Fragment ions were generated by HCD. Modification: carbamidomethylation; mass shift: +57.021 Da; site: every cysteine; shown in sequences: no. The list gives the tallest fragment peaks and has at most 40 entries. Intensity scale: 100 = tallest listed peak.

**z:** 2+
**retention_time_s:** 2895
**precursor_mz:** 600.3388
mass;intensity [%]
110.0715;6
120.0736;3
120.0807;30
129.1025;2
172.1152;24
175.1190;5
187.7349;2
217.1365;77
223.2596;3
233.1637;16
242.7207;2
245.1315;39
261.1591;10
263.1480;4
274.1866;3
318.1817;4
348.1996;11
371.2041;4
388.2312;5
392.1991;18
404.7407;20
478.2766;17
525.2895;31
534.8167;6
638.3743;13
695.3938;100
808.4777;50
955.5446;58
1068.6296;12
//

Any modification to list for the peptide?
None to report.

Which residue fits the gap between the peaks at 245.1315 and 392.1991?
Here the gap is 147.0676, a match for phenylalanine (F) with its residue mass of 147.0684.

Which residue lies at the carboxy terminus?
The residue is arginine (R).

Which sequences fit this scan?
MLFLGLHNVR (prob. 99%)

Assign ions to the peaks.
110.0715,immonium H
120.0807,immonium F
175.1190,y1+
217.1365,a2+
233.1637,internal-LF-CO
245.1315,b2+
261.1591,internal-LF
274.1866,y2+
318.1817,internal-FLG
348.1996,y6++
371.2041,y3-NH3+
388.2312,y3+
392.1991,b3+
404.7407,y7++
478.2766,y8++
525.2895,y4+
534.8167,y9++
638.3743,y5+
695.3938,y6+
808.4777,y7+
955.5446,y8+
1068.6296,y9+